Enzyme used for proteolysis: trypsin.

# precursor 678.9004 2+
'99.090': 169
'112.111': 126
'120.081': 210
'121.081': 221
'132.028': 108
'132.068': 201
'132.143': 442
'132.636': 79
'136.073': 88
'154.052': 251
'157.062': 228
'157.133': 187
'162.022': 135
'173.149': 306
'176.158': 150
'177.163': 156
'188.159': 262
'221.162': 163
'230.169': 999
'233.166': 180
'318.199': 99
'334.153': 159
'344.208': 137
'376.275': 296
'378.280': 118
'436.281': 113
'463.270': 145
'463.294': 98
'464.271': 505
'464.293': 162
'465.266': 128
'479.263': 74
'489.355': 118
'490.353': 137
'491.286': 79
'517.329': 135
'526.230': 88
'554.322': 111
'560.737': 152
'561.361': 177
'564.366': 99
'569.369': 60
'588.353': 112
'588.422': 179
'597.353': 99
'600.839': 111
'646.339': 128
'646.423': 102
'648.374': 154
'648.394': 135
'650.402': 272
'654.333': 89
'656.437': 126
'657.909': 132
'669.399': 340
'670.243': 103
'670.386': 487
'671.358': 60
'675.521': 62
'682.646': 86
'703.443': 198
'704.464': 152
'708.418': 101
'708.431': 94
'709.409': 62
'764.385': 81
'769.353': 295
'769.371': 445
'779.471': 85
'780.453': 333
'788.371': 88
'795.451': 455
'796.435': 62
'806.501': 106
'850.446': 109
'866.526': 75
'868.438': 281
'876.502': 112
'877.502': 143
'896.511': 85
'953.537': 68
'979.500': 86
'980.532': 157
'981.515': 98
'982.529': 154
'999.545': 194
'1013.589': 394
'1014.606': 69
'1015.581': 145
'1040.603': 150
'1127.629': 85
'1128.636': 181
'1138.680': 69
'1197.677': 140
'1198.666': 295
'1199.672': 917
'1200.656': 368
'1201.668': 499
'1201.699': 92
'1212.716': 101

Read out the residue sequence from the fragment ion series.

With a charge of 2+, the precursor at m/z 678.9004 amounts to 1355.786 Da as a neutral molecule.

y ladder as read from the C-terminus, with water plus a proton (19.018) as the base:
y1 376.275: +357.257 = K(+229.16)
y2 489.355: +113.080 = L/I
y3 588.422: +99.067 = V
y4 703.443: +115.021 = D
y6 1013.589: +310.146 = perhaps F + Y (order unknown)
From the last y ion to the intact peptide (MH+): 343.20 = N with the terminal +229.16

b series read N-terminus first; origin at a proton (1.007):
b1 344.208: +343.201 = N with the terminal +229.16
b2 491.286: +147.078 = F
b3 654.333: +163.047 = Y
b4 769.371: +115.038 = D
b5 868.438: +99.067 = V
b6 981.515: +113.077 = L/I
Beyond the last b ion, up to the whole peptide (MH+, less water): 357.27 = K(+229.16)

Sequence matched: [+229.1629]-NFYDVLK[+229.1629] (theoretical mass 1355.785 Da). Telling L from I takes more than these masses.

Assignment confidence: 98%
Fragment annotation: imm. F at 120.081, imm. Y at 136.073, cleaved tag at 230.169, b1 at 344.208, y1 at 376.275, a2 at 463.294, y2 at 489.355, b2 at 491.286, y3 at 588.422, b3 at 654.333, parent-NH3++ at 670.386, y4 at 703.443, b4 at 769.371, b5-H2O at 850.446, y5 at 866.526, b5 at 868.438, b6 at 981.515, y6 at 1013.589